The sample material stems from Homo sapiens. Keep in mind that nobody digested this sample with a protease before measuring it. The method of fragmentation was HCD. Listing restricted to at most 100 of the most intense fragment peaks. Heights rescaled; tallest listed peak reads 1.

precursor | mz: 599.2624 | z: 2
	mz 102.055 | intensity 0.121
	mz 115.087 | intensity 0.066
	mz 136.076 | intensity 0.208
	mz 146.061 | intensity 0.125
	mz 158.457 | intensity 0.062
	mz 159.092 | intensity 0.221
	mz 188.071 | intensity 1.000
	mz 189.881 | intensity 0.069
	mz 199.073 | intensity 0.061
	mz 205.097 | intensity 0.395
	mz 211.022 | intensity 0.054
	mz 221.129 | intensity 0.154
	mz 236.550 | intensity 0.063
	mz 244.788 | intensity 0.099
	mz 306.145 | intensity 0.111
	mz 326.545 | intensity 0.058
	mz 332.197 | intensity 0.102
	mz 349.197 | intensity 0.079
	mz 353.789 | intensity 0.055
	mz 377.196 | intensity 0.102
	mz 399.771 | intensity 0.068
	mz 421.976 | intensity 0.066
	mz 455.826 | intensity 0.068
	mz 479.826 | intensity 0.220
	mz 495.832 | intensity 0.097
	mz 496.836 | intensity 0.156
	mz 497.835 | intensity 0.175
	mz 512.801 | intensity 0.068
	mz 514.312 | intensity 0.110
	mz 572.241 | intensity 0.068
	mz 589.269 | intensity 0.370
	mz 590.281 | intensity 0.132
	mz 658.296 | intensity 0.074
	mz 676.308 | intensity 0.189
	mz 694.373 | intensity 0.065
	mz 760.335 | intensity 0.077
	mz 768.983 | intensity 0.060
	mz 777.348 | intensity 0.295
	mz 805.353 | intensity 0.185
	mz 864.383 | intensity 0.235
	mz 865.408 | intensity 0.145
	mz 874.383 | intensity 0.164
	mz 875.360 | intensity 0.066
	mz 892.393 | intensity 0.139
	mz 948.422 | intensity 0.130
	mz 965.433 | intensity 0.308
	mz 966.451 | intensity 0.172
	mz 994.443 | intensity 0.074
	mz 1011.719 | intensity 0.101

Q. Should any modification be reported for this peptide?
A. Negative.

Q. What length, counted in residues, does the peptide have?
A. It contains 10 residues.

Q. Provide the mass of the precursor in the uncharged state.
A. Computed: 1196.510 Da. Method: (m/z − 1.00728) × 2.

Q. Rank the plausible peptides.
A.
  RGYPDSESTW: high, 99%

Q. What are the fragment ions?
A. 205.097 y1 +W, 306.145 y2 +T, 377.196 b3 +RGY, 589.269 b5 +PD, 676.308 b6 +S, 805.353 b7 +E, 892.393 b8 +S, 572.241 b5-NH3, 658.296 b6-H2O, 874.383 b8-H2O, 875.360 b8-NH3, 349.197 a3, 864.383 a8, 102.055 imm E, 136.076 imm Y, 159.092 imm W

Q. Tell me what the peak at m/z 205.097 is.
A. The peak at m/z 205.097 is assigned to y1, which represents the last residue (W), charge 1+.

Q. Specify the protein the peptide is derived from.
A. Histone-lysine N-methyltransferase SUV39H1 (SUV39H1, O43463), residues 65 to 74.

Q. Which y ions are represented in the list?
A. y1 and y2.

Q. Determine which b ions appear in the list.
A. b3, b5, b6, b7 and b8.